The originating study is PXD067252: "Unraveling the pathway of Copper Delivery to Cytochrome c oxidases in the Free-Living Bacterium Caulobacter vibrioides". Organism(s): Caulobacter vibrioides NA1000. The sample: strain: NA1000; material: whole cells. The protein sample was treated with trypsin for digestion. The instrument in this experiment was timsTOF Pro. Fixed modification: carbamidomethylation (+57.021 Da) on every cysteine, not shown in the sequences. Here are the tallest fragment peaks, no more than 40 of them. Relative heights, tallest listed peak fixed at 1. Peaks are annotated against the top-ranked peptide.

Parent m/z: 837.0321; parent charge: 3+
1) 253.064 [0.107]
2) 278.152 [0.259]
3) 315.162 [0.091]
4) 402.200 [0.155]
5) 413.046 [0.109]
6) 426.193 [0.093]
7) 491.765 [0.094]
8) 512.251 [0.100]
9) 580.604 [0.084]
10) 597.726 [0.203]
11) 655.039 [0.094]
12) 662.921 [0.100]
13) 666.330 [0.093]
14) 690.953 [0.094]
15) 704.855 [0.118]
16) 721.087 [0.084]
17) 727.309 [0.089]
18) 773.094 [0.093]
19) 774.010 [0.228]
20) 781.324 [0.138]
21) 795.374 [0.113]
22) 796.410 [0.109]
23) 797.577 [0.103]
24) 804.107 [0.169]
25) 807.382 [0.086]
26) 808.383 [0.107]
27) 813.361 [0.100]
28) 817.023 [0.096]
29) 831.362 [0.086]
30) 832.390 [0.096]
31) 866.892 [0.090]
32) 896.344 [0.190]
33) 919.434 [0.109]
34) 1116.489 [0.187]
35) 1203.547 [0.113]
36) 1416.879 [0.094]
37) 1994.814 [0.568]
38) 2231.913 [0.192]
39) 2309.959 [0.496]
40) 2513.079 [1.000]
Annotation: y2+ (278.152) | b3+ (315.162) | b4+ (402.200) | y7+ (781.324) | b15++ (807.382) | y22+++ (813.361) | precursor-NH3+++ (831.362) | y8+ (896.344) | b21++ (1116.489) | b12+ (1203.547) | y18+ (1994.814) | b21+ (2231.913) | y21+ (2309.959)
Assignment: AKDSLSAGCDVVLHCN[Deamidated]GDMAEMK - 80%